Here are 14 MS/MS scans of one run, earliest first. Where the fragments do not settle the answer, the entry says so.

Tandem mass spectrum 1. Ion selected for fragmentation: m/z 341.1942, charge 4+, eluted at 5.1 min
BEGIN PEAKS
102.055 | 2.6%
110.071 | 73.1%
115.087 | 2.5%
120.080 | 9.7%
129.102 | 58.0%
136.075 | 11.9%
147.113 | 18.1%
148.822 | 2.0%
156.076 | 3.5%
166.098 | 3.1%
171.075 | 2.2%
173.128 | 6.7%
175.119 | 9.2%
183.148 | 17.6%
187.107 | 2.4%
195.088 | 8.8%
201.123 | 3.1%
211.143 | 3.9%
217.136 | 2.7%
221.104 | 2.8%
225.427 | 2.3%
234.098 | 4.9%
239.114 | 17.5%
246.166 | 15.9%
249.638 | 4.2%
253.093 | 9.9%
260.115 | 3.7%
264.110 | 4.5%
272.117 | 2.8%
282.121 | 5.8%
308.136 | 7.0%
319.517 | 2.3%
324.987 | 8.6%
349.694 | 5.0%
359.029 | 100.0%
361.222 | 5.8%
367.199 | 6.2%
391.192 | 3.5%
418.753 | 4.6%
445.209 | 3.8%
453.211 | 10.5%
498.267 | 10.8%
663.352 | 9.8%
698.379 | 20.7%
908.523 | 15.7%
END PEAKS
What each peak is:
* 110.071 = imm(H)
* 129.102 = y1-H2O+
* 147.113 = y1+
* 221.104 = b2-H2O+
* 239.114 = b2+
* 249.638 = y4++
* 308.136 = b3-H2O+
* 349.694 = y6++
* 367.199 = b7-H2O++
* 453.211 = int(SIHD)
* 498.267 = y4+
* 698.379 = y6+
* 908.523 = y8+
Best hit: HTSKPISIHDVK [0.90]
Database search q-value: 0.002

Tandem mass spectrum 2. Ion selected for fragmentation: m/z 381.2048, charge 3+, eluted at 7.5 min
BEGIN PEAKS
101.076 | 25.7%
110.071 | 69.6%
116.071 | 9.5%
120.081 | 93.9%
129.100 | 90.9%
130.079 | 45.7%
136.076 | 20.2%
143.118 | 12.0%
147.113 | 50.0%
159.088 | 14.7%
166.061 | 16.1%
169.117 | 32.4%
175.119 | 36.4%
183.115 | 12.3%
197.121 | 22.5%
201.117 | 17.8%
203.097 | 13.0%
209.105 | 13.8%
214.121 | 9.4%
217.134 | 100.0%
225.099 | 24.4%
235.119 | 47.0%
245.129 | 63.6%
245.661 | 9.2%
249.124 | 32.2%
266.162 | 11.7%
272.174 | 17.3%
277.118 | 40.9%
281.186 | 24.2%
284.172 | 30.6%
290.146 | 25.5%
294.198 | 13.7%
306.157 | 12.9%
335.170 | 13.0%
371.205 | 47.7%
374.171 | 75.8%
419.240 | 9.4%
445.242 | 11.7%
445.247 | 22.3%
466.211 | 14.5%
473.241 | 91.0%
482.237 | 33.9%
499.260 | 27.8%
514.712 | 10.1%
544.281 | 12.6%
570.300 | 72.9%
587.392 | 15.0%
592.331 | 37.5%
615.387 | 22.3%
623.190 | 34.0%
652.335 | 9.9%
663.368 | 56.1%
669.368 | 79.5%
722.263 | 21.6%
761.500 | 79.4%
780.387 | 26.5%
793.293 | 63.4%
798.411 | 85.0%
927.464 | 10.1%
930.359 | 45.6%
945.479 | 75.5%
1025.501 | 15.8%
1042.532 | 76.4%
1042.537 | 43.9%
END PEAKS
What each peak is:
* 110.071 = imm(H)
* 120.081 = imm(F)
* 147.113 = y1+
* 266.162 = y2-H2O+
* 284.172 = y2+
* 371.205 = y3+
* 374.171 = int(PFE)
* 445.247 = a4+
* 473.241 = b4+
* 482.237 = y4-NH3+
* 499.260 = y4+
* 544.281 = int(PFEVA)
* 570.300 = y5+
* 669.368 = y6+
* 798.411 = y7+
* 927.464 = y8-H2O+
* 945.479 = y8+
* 1025.501 = y9-NH3+
* 1042.532 = y9+
Best hit: VPFEVAQSHK [0.99]
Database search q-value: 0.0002

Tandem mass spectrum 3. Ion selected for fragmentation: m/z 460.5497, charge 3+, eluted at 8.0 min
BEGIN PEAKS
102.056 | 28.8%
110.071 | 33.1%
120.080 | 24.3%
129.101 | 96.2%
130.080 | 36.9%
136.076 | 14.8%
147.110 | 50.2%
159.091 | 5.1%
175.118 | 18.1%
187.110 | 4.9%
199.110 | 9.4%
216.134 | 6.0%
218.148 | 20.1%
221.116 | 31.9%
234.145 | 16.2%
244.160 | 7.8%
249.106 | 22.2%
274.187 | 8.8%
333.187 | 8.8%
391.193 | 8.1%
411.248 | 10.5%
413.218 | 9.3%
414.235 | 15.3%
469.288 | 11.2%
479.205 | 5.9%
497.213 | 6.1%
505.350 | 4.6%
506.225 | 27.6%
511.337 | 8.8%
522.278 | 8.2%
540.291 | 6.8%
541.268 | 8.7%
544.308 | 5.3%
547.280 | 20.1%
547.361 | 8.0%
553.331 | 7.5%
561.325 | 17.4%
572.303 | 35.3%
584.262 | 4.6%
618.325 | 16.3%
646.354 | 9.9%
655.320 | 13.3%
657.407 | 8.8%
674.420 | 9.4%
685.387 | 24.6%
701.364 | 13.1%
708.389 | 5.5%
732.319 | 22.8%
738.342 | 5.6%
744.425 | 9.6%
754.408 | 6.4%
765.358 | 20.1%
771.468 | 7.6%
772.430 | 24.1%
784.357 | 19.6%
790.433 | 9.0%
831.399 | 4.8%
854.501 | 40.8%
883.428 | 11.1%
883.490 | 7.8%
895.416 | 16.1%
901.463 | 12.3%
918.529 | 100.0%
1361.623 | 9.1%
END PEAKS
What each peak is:
* 102.056 = imm(E)
* 110.071 = imm(H)
* 120.080 = imm(F)
* 175.118 = y1+
* 274.187 = y2+
* 411.248 = y3+
* 479.205 = b4-H2O+
* 497.213 = b4+
* 522.278 = y4-H2O+
* 540.291 = y4+
* 655.320 = y5+
* 784.357 = y6+
* 883.428 = y7+
Best hit: (pyro)-QHTFVEDEHVR [0.99]
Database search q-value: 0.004

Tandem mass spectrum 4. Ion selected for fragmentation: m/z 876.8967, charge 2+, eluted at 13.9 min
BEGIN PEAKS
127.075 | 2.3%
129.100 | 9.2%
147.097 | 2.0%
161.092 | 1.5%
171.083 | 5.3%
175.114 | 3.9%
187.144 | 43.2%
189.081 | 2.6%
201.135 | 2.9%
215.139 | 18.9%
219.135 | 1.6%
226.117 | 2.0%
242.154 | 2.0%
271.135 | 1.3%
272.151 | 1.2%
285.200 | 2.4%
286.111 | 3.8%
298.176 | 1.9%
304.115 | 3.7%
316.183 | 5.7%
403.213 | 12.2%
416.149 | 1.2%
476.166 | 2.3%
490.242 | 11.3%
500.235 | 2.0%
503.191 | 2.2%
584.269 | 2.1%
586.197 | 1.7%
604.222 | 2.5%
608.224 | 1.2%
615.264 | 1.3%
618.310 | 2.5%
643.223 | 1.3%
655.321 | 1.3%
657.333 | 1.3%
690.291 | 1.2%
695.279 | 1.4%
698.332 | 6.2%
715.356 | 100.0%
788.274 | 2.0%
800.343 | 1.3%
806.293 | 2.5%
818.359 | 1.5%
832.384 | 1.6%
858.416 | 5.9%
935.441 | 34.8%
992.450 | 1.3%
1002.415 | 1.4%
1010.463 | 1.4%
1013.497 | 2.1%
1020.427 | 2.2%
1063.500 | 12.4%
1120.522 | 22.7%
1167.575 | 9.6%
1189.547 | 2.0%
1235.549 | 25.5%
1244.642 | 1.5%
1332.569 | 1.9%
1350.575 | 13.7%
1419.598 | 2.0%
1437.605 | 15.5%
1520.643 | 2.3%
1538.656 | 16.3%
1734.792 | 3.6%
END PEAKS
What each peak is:
* 187.144 = a2+
* 215.139 = b2+
* 298.176 = b3-H2O+
* 304.115 = int(TSD)
* 316.183 = b3+
* 403.213 = b4+
* 490.242 = y4+
* 500.235 = b5-H2O+
* 615.264 = b6-NH3+
* 698.332 = y6-H2O+
* 800.343 = b8-NH3+
* 1020.427 = b10-NH3+
* 1235.549 = y11+
* 1332.569 = b13-H2O+
* 1350.575 = b13+
* 1419.598 = y13-H2O+
* 1437.605 = y13+
* 1520.643 = y14-H2O+
* 1538.656 = y14+
Best hit: TITSDNGQGYPESPMR [0.90]
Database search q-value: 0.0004

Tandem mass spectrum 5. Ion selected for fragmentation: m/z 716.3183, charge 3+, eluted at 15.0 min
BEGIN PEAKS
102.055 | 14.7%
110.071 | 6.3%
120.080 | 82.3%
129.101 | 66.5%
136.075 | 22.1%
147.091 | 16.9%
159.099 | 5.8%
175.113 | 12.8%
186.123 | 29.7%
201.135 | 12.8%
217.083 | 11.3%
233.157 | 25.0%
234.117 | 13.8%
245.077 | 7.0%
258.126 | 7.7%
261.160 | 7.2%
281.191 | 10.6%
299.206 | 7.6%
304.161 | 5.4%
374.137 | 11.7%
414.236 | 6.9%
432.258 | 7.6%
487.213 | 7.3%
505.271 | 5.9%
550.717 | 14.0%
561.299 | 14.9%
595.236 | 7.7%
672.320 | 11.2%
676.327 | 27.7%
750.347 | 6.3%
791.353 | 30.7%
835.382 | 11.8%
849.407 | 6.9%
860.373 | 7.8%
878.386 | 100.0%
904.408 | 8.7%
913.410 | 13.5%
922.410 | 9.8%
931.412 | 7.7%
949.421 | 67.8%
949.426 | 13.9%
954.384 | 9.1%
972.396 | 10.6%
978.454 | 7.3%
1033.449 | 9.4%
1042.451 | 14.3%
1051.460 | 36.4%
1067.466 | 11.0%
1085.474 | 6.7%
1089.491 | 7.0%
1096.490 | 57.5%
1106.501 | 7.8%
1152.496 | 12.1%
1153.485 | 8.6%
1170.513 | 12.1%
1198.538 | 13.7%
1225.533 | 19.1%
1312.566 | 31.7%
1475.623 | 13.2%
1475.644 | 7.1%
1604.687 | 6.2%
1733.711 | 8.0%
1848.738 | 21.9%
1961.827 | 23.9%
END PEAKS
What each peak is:
* 102.055 = imm(E)
* 120.080 = imm(F)
* 136.075 = imm(Y)
* 186.123 = b2+
* 217.083 = int(SE)
* 245.077 = int(DE)
* 299.206 = b3+
* 304.161 = y2+
* 414.236 = b4+
* 432.258 = y3+
* 561.299 = y4+
* 672.320 = b6+
* 676.327 = y5+
* 791.353 = y6+
* 835.382 = b7+
* 860.373 = y7-H2O+
* 878.386 = y7+
* 904.408 = b8-H2O+
* 922.410 = b8+
* 931.412 = y8-H2O+
* 949.421 = y8+
* 1033.449 = b9-H2O+
* 1051.460 = b9+
* 1096.490 = y9+
* 1225.533 = y10+
* 1312.566 = y11+
* 1475.623 = y12+
* 1733.711 = y14+
* 1848.738 = y15+
* 1961.827 = y16+
Best hit: GKLDEEYSEFASDDEKER [0.99]
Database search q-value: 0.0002

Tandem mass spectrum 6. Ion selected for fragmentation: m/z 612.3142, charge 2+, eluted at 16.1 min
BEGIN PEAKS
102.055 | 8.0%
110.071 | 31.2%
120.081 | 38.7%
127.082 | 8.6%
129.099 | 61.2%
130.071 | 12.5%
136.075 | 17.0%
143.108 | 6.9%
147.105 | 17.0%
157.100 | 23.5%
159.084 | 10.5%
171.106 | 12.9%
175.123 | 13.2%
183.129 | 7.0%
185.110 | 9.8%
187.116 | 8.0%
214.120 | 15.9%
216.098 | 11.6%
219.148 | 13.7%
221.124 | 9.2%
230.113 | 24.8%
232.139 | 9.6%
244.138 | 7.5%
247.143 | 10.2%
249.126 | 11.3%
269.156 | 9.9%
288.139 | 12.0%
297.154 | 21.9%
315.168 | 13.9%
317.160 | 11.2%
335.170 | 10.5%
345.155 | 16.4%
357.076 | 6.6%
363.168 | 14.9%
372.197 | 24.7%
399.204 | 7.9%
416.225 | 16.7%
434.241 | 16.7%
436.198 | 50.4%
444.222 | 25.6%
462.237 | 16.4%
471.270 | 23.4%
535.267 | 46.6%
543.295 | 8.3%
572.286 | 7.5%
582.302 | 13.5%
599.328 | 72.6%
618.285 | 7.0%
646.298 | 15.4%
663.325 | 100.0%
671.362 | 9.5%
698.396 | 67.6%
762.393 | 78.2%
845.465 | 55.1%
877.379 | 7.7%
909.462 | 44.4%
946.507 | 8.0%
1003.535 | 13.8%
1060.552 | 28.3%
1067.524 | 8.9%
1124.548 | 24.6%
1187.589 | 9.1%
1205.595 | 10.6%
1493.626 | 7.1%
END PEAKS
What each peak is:
* 120.081 = imm(F)
* 157.100 = b2+
* 214.120 = b3+
* 216.098 = int(GGT)
* 219.148 = int(FV-CO)
* 232.139 = y2+
* 247.143 = int(FV)
* 297.154 = b4-H2O+
* 315.168 = b4+
* 363.168 = int(GGTF)
* 372.197 = y4-CH4SO+
* 434.241 = a5+
* 436.198 = y4+
* 444.222 = b5-H2O+
* 462.237 = b5+
* 471.270 = y5-CH4SO+
* 535.267 = y5+
* 543.295 = b6-H2O+
* 599.328 = y6-CH4SO+
* 646.298 = y6-NH3+
* 663.325 = y6+
* 671.362 = b7-H2O+
* 698.396 = y7-CH4SO+
* 762.393 = y7+
* 845.465 = b9+
* 909.462 = y8+
* 946.507 = y9-CH4SO+
* 1003.535 = y10-CH4SO+
* 1060.552 = y11-CH4SO+
* 1067.524 = y10+
* 1124.548 = y11+
Best hit: VGGTFVQVGM(ox)GR [0.99]
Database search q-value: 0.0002

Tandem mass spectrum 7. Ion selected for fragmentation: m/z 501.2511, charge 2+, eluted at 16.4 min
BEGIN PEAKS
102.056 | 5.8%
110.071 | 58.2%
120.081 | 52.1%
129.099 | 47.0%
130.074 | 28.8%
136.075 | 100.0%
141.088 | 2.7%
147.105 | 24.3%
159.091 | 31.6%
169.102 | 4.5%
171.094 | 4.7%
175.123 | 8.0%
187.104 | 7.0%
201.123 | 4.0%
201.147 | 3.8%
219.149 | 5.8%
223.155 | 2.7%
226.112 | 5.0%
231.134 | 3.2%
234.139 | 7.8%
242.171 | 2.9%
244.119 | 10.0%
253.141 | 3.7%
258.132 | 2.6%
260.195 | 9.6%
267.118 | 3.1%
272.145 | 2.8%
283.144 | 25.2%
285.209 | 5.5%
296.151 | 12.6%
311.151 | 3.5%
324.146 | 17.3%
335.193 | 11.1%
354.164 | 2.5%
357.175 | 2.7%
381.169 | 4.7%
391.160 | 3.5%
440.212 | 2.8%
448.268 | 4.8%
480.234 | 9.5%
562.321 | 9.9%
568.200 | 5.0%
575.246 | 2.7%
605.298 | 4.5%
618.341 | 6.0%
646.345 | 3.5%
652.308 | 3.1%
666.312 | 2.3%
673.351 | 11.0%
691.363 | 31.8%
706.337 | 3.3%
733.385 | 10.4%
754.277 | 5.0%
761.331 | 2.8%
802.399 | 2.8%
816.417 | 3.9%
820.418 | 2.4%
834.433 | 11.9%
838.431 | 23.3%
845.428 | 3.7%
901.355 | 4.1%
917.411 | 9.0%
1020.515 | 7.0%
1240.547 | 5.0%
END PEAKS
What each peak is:
* 102.056 = imm(E)
* 120.081 = imm(F)
* 136.075 = imm(Y)
* 283.144 = a2+
* 335.193 = y3+
* 357.175 = int(ENL)
* 391.160 = int(FEN)
* 562.321 = y5+
* 673.351 = y6-H2O+
* 691.363 = y6+
* 820.418 = y7-H2O+
* 838.431 = y7+
Best hit: YFENLTSK [0.99]
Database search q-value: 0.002

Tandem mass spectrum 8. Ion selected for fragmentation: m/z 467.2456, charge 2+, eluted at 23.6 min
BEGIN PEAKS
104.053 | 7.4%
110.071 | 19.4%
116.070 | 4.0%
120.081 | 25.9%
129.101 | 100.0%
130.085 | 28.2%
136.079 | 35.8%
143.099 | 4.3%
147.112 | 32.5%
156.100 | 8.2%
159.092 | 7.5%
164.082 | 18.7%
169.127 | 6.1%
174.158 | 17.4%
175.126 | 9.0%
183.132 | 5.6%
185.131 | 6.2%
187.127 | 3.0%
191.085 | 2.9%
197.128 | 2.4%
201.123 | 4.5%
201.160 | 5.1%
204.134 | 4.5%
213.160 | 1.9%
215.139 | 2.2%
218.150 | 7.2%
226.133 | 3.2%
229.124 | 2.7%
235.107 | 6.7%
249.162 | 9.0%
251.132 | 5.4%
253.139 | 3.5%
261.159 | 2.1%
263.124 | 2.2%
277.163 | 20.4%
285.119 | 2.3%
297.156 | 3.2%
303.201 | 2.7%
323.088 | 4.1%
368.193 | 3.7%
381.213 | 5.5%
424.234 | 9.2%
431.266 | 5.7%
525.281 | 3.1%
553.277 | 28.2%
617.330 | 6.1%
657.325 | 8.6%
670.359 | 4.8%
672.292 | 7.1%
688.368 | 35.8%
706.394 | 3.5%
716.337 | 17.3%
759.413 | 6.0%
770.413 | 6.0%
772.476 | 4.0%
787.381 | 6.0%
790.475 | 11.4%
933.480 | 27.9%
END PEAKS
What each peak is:
* 120.081 = imm(F)
* 129.101 = y1-H2O+
* 130.085 = y1-NH3+
* 147.112 = y1+
* 201.123 = y2-NH3+
* 218.150 = y2+
* 381.213 = y3+
* 525.281 = a4+
* 553.277 = b4+
* 716.337 = b5+
* 787.381 = b6+
* 933.480 = prec+
Best hit: KNYFYAK [0.80]

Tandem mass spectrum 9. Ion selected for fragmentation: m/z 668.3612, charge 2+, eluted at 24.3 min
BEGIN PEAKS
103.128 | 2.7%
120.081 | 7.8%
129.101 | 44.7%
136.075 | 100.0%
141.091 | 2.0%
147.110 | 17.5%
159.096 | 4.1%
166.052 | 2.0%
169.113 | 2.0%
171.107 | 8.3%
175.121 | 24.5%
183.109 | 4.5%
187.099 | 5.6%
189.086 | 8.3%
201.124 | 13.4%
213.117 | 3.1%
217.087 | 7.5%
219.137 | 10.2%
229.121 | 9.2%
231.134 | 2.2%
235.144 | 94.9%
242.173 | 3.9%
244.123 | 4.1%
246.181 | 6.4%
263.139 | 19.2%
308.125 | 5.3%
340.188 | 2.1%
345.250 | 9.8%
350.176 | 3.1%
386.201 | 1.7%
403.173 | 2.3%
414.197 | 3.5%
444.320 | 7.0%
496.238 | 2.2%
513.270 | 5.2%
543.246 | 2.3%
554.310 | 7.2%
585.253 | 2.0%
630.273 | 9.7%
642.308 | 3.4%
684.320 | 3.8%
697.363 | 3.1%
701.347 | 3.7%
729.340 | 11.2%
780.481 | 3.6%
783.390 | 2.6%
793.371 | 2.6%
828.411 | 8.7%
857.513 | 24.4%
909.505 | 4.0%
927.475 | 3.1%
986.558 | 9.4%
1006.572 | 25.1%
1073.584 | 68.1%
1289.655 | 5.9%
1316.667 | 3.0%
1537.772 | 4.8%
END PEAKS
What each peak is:
* 136.075 = imm(Y)
* 147.110 = y1+
* 235.144 = a2+
* 246.181 = y2+
* 263.139 = b2+
* 345.250 = y3+
* 350.176 = b3+
* 414.197 = int(GENL)
* 444.320 = y4+
* 857.513 = y8+
* 986.558 = y9+
* 1073.584 = y10+
Best hit: YVSEGENLVVVK [0.99]
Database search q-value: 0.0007

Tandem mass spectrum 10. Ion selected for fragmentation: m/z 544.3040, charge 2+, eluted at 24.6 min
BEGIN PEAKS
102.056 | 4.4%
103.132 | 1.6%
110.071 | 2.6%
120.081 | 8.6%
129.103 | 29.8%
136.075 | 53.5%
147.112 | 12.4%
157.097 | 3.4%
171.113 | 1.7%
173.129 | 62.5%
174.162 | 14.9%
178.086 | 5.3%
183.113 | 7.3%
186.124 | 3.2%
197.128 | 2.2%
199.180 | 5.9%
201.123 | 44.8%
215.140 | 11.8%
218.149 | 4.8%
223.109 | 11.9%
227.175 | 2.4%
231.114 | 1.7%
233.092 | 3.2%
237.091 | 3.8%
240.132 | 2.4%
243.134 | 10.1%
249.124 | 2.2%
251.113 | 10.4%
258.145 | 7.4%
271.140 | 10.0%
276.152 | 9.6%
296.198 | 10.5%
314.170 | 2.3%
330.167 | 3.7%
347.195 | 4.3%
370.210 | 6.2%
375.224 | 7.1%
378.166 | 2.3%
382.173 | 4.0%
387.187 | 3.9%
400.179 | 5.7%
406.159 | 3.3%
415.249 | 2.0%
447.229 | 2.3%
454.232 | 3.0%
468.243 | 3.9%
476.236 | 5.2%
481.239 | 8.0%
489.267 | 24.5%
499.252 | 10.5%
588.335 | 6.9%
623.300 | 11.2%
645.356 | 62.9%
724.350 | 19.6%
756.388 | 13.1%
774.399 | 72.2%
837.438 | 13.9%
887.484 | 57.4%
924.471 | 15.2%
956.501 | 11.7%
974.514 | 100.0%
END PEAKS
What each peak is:
* 102.056 = imm(E)
* 129.103 = y1-H2O+
* 147.112 = y1+
* 157.097 = int(GV)
* 173.129 = a2+
* 183.113 = b2-H2O+
* 201.123 = b2+
* 215.140 = int(LE-CO)
* 243.134 = int(LE)
* 258.145 = y2-H2O+
* 271.140 = int(GVN)
* 276.152 = y2+
* 296.198 = b3-H2O+
* 330.167 = int(SLE)
* 370.210 = int(GVNV)
* 375.224 = y3+
* 387.187 = int(SLEG)
* 400.179 = int(EGVN)
* 489.267 = y4+
* 588.335 = y5+
* 645.356 = y6+
* 756.388 = y7-H2O+
* 774.399 = y7+
* 887.484 = y8+
* 924.471 = b9-NH3+
* 956.501 = y9-H2O+
* 974.514 = y9+
Best hit: ISLEGVNVEK [0.99]
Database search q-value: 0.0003
Further peaks fit a co-eluting peptide: YSLTFEEAK/2 at m/z 544.27, with y2+ 218.149, y3+ 347.195, y4+ 476.236, y5+ 623.300, y6+ 724.350, y7+ 837.438

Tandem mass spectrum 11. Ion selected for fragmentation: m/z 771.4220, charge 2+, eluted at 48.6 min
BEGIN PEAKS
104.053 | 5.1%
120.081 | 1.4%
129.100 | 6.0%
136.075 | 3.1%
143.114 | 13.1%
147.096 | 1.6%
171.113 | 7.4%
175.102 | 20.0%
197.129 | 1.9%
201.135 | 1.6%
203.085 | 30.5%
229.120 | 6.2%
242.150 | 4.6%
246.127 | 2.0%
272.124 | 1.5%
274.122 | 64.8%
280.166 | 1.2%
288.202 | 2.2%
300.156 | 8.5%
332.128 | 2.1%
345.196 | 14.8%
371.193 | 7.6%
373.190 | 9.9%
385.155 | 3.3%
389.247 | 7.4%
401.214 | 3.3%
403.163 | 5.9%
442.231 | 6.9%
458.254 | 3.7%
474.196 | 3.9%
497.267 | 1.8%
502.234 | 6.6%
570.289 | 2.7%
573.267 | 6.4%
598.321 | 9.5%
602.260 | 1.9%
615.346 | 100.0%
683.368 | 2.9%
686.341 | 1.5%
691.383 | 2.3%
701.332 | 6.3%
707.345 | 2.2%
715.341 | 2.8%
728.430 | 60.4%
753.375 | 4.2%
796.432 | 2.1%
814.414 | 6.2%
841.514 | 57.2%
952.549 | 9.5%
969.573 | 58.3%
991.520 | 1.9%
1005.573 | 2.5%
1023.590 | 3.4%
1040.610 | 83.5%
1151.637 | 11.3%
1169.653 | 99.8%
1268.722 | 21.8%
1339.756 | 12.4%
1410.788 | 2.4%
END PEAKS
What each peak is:
* 104.053 = imm(M)
* 171.113 = int(AV)
* 203.085 = b2+
* 229.120 = int(VE)
* 242.150 = int(QL)
* 246.127 = a3+
* 274.122 = b3+
* 288.202 = y2+
* 300.156 = int(AVE)
* 345.196 = a4+
* 371.193 = int(AAVE)
* 373.190 = b4+
* 389.247 = y3+
* 442.231 = int(EAQL)
* 502.234 = b5+
* 573.267 = b6+
* 598.321 = y5-NH3+
* 615.346 = y5+
* 701.332 = b7+
* 728.430 = y6+
* 814.414 = b8+
* 841.514 = y7+
* 952.549 = y8-NH3+
* 969.573 = y8+
* 1023.590 = y9-NH3+
* 1040.610 = y9+
* 1151.637 = y10-H2O+
* 1169.653 = y10+
* 1268.722 = y11+
* 1339.756 = y12+
* 1410.788 = y13+
Best hit: MAAVEAQLLPETLR [0.99]
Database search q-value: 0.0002

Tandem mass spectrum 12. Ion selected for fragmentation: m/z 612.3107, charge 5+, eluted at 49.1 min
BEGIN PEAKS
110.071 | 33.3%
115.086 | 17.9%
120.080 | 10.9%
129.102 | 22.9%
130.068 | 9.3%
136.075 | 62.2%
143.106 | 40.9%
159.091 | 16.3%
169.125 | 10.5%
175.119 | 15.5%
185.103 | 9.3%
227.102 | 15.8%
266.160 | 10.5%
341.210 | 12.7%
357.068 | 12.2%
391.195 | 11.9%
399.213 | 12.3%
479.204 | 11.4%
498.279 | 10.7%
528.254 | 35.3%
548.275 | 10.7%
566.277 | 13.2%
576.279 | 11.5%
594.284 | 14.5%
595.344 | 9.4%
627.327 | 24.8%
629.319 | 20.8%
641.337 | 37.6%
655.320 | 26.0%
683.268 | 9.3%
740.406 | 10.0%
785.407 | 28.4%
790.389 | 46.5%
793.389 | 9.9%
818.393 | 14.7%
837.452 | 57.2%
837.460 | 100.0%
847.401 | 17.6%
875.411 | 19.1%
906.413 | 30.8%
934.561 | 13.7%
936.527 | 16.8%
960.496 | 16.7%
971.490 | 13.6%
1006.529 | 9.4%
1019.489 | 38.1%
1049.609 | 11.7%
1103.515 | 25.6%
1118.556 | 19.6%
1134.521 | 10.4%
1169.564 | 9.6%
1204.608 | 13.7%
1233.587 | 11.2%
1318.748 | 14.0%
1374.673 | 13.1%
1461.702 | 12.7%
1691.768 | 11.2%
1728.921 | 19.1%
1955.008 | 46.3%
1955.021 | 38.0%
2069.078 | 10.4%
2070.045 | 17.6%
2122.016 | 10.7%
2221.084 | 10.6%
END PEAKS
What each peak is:
* 110.071 = imm(H)
* 136.075 = imm(Y)
* 159.091 = imm(W)
* 175.119 = y1+
* 227.102 = int(PE)
* 266.160 = b2+
* 391.195 = y3+
* 528.254 = y4+
* 627.327 = a5+
* 641.337 = y5+
* 655.320 = b5+
* 740.406 = y6+
* 790.389 = a6+
* 818.393 = b6+
* 837.460 = y7+
* 875.411 = b7+
* 936.527 = y8+
* 1049.609 = y9+
* 1103.515 = b9+
* 1728.921 = y14+
* 1955.008 = y16+
* 2070.045 = y17+
* 2122.016 = b17+
* 2221.084 = b18+
Best hit: HKPEYYGIDPEWINHELVPVIHTDR [0.99]
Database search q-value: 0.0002
Further peaks fit a co-eluting peptide: AANDSFAANWGVMVSHR/3 at m/z 611.62, with y3+ 399.213, y4+ 498.279, y5+ 629.319, y7+ 785.407, y8+ 971.490, y12+ 1374.673, y13+ 1461.702

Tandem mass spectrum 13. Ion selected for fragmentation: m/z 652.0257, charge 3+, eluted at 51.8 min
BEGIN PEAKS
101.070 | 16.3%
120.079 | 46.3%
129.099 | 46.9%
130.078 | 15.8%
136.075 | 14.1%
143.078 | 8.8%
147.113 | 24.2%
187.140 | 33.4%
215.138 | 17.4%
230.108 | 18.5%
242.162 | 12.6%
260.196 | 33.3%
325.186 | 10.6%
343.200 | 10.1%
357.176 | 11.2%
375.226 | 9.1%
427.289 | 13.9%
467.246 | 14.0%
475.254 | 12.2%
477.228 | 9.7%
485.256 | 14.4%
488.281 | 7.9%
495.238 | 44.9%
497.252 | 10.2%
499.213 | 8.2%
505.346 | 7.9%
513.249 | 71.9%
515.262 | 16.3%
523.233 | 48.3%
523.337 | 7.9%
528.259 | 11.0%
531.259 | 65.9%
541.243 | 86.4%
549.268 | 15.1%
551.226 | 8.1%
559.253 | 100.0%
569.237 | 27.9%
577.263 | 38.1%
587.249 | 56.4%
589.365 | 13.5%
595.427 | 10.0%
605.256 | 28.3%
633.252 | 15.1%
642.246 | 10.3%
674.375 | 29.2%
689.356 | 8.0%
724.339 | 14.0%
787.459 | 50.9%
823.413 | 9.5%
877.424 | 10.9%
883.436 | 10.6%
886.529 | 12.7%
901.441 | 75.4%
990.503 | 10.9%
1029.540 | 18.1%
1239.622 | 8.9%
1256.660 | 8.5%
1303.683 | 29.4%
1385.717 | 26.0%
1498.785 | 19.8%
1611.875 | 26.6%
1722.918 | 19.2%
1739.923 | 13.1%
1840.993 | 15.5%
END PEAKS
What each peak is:
* 101.070 = imm(Q)
* 147.113 = y1+
* 215.138 = b2+
* 260.196 = y2+
* 325.186 = b3-H2O+
* 343.200 = b3+
* 357.176 = int(LEN)
* 375.226 = y3+
* 515.262 = y8++
* 642.246 = int(PDQWD)
* 689.356 = y5+
* 883.436 = y7-H2O+
* 901.441 = y7+
* 1029.540 = y8+
* 1239.622 = y10-NH3+
* 1256.660 = y10+
* 1385.717 = y11+
* 1498.785 = y12+
* 1611.875 = y13+
* 1722.918 = y14-NH3+
* 1739.923 = y14+
* 1840.993 = y15+
Best hit: LTQLLENLKPDQWDIK [0.99]
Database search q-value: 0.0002

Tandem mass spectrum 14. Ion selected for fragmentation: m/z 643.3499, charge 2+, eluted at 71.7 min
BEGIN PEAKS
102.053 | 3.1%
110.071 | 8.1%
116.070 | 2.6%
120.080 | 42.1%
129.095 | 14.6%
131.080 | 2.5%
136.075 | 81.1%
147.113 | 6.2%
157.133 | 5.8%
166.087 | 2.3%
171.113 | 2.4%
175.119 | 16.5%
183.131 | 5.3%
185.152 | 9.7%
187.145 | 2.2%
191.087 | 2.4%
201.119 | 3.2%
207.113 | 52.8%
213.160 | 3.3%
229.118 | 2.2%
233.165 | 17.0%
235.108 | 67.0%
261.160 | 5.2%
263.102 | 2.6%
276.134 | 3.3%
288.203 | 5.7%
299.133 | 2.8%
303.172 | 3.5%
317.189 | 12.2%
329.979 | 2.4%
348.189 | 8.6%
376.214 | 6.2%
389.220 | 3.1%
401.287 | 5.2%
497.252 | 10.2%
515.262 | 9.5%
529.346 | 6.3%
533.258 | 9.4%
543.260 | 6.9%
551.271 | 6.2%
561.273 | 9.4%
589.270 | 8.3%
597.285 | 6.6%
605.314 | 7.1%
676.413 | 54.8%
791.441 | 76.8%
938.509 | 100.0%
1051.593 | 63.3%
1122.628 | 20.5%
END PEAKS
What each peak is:
* 120.080 = imm(F)
* 136.075 = imm(Y)
* 175.119 = y1+
* 207.113 = a2+
* 233.165 = int(LF-CO)
* 235.108 = b2+
* 261.160 = int(LF)
* 263.102 = int(FD)
* 276.134 = int(FQ)
* 288.203 = y2+
* 348.189 = b3+
* 389.220 = int(FQI)
* 401.287 = y3+
* 529.346 = y4+
* 676.413 = y5+
* 791.441 = y6+
* 938.509 = y7+
* 1051.593 = y8+
* 1122.628 = y9+
Best hit: YALFDFQILR [0.99]
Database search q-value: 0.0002

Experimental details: Enzyme: trypsin.